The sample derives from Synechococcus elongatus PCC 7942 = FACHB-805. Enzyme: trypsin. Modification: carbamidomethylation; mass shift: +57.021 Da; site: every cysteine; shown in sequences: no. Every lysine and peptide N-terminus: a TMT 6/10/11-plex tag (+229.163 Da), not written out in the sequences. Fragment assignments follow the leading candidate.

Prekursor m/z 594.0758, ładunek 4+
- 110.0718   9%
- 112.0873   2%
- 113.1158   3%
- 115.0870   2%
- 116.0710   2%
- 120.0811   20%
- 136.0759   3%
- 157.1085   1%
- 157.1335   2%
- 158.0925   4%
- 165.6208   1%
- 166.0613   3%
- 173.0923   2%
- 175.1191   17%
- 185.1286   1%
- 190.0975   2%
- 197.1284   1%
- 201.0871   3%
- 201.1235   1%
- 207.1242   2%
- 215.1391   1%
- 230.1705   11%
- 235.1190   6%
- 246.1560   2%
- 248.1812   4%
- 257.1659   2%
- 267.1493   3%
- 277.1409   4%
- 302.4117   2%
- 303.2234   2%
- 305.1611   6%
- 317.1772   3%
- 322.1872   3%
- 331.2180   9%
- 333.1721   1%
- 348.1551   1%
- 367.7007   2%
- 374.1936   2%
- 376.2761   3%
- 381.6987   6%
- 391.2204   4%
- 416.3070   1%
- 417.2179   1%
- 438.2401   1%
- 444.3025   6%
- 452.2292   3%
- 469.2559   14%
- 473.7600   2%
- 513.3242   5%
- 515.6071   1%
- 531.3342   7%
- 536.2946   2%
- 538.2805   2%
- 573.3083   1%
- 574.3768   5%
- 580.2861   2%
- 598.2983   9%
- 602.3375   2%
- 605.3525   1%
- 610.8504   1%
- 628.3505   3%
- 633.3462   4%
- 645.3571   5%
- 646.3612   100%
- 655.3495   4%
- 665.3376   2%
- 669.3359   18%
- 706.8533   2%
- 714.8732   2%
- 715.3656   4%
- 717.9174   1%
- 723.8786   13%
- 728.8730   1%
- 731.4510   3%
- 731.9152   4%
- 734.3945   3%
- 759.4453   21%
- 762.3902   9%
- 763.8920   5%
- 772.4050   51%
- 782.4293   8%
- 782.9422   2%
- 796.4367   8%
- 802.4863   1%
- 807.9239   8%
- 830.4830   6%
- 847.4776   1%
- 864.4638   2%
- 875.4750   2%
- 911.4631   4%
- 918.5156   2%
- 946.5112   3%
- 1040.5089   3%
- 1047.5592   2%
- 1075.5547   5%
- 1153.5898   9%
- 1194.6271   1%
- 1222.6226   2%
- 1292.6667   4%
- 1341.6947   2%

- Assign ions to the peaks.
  {"175.1191": "y1 +R", "322.1872": "y2 +F", "469.2559": "y3 +F", "598.2983": "y4 +E", "669.3359": "y5 +A", "911.4631": "y7 +EI", "1040.5089": "y8 +E", "1153.5898": "y9 +L", "655.3495": "y10++ +R", "723.8786": "y11++ +H", "772.4050": "y12++ +P", "807.9239": "y13++ +A", "864.4638": "y14++ +L", "331.2180": "b1 +T", "444.3025": "b2 +L", "531.3342": "b3 +S", "646.3612": "b4 +D", "759.4453": "b5 +L", "830.4830": "b6 +A", "610.8504": "b9++ +PHR", "731.9152": "b11++ +LE", "796.4367": "b12++ +E", "157.1085": "y1-H2O", "158.0925": "y1-NH3", "305.1611": "y2-NH3", "452.2292": "y3-NH3", "580.2861": "y4-H2O", "1292.6667": "y10-NH3", "714.8732": "y11-H2O++", "715.3656": "y11-NH3++", "763.8920": "y12-NH3++", "513.3242": "b3-H2O", "628.3505": "b4-H2O", "602.3375": "b9-NH3++", "303.2234": "a1", "416.3070": "a2", "731.4510": "a5", "802.4863": "a6", "157.1335": "int LA-CO", "173.0923": "int AE-CO", "185.1286": "int LA", "201.0871": "int AE", "201.1235": "int LS", "207.1242": "int PH-CO", "235.1190": "int PH", "348.1551": "int AEF", "391.2204": "int PHR", "536.2946": "int HRLE", "633.3462": "int PHRLE", "762.3902": "int PHRLEE", "110.0718": "imm. H", "112.0873": "imm. R-NH3", "120.0811": "imm. F", "230.1705": "intact tag"}

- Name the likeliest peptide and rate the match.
  #1 TLSDLAPHRLEEIAEFFR: 0.99

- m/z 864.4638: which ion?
  m/z 864.4638 is identified as y14++, representing the last 14 residues (LAPHRLEEIAEFFR), charge 2+.

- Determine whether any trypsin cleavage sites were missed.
  Yes, 1; the enzyme did not cut after R9.